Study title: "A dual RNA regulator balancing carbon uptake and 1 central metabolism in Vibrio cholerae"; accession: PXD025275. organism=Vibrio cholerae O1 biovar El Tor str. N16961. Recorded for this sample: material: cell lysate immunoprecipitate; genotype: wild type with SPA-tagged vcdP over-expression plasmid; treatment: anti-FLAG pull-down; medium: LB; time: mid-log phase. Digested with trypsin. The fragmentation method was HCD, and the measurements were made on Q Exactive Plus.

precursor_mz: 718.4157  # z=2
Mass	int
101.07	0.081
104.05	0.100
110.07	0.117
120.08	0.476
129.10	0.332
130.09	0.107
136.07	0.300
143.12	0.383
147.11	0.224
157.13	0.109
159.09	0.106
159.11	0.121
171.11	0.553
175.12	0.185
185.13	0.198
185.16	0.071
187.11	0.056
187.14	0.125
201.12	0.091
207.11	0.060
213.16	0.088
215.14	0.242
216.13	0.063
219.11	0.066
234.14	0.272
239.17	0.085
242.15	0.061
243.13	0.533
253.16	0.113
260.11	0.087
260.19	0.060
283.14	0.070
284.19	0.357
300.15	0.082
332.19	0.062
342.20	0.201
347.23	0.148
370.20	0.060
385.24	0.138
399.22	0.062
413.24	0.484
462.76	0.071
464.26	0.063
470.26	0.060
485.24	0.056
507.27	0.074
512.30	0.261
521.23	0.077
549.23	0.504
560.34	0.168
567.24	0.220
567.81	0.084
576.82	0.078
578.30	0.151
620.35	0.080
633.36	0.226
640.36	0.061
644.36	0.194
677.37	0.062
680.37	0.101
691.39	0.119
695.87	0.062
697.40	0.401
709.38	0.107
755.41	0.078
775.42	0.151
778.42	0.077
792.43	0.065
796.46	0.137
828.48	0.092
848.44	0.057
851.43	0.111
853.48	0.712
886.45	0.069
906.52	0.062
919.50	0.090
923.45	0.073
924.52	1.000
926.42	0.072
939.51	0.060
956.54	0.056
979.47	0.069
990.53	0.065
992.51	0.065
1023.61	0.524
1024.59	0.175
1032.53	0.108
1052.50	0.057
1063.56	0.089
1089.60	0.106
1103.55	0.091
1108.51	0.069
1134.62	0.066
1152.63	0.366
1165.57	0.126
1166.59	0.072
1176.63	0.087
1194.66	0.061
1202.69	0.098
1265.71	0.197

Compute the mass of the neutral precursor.
1434.817 Da, from (m/z − 1.00728) × 2.

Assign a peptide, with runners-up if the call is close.
AVLEVAGVHNVLSK (confidence 0.99)

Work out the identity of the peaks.
110.07 immonium H
129.10 y1-H2O
130.09 y1-NH3
143.12 a2
147.11 y1
171.11 b2
185.16 internal-VL-CO
201.12 internal-LS
213.16 internal-VL
215.14 internal-LE-CO
216.13 y2-H2O
234.14 y2
243.13 internal-LE
284.19 b3
300.15 internal-EVA
342.20 internal-VLE
347.23 y3
385.24 a4
413.24 b4
462.76 y9²⁺
464.26 internal-HNVL
512.30 b5
560.34 y5
567.81 y11-H2O²⁺
576.82 y11²⁺
633.36 y12²⁺
640.36 b7
680.37 y6-NH3
697.40 y6
796.46 y7
853.48 y8
924.52 y9
990.53 b10
1089.60 b11
1134.62 y11-H2O
1152.63 y11
1202.69 b12
1265.71 y12

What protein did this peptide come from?
Small ribosomal subunit protein uS5 (rpsE, Q9KP01), residues 114 to 127.

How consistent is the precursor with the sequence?
The calculated value is m/z 718.4170, and the resulting error is -1.8 ppm.

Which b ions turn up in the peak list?
b2, b3, b4, b5, b7, b10, b11 and b12.

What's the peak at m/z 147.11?
mz=147.11; ion=y1; description=the last residue (K), charge 1+